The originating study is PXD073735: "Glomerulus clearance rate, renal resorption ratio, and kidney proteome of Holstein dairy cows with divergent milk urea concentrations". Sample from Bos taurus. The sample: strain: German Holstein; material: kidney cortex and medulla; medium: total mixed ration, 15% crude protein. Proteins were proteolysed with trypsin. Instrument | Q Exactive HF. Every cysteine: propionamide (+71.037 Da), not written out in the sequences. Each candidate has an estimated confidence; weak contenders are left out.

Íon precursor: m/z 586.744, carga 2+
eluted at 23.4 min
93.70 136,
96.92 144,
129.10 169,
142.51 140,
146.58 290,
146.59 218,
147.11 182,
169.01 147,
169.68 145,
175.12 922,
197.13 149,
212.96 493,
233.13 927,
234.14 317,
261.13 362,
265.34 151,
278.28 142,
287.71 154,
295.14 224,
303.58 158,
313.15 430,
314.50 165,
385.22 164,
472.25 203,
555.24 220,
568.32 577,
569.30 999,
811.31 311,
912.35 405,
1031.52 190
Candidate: M[+15.9949]LTSMDEDSK
Reliability: 90%
Mods: oxidation on M1
Monoisotopic mass: 1171.4737 Da
Matched intensity: 31%
Bonds covered: 4 of 9
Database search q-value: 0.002
Order not fixed by the main ion series: M1-L2, S4-D8
Labelled peaks:
* 129.10 = y1-H2O
* 147.11 = y1
* 197.13 = b2-CH4SO
* 233.13 = a2
* 234.14 = y2
* 261.13 = b2
* 811.31 = y7
* 912.35 = y8